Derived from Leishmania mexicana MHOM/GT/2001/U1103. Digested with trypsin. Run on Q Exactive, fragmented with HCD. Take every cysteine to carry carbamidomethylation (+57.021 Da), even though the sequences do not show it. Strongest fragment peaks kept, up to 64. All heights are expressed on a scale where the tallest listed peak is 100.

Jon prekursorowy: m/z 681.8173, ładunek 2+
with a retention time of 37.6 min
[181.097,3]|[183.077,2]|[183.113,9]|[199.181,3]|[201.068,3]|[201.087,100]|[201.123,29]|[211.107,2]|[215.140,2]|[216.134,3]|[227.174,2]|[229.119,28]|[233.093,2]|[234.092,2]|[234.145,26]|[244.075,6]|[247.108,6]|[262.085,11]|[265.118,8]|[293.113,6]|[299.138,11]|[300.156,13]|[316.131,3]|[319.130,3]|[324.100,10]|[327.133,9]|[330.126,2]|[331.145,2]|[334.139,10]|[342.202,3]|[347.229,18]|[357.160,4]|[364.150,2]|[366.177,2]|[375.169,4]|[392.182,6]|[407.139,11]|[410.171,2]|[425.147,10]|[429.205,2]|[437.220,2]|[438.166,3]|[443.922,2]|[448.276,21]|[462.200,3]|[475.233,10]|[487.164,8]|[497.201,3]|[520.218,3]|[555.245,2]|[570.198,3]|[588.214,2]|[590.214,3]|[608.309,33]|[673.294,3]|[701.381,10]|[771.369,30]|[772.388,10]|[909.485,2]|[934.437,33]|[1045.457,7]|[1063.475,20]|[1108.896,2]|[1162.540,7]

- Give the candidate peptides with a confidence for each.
    AEVEYYCTLSK [99%]

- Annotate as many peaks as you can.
  183.077	b2-H2O
183.113	int LS-H2O
201.087	b2
201.123	int LS
211.107	int EV-H2O
215.140	int TL
216.134	y2-H2O
229.119	int EV
234.092	int CT-CO
234.145	y2
244.075	int CT-H2O
262.085	int CT
265.118	int EY-CO
293.113	int EY
299.138	int YY-CO
300.156	b3
324.100	int YC
327.133	int YY
347.229	y3
357.160	int CTL-H2O
375.169	int CTL
392.182	int VEY
407.139	int YCT-H2O
425.147	int YCT
448.276	y4
462.200	int CTLS
487.164	int YYC
555.245	int VEYY
588.214	int YYCT
608.309	y5
771.369	y6
934.437	y7
1045.457	y8-H2O
1063.475	y8
1162.540	y9

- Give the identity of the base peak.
  m/z 201.087 is assigned as b2, that is, the first 2 residues (AE), charge 1+.

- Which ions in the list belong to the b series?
  b2 and b3.

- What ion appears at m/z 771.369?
  The ion y6 gives the peak at m/z 771.369; it corresponds to the last 6 residues (YCTLSK), charge 1+.

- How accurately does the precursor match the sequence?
  Calc. m/z 681.8159, error +2.0 ppm.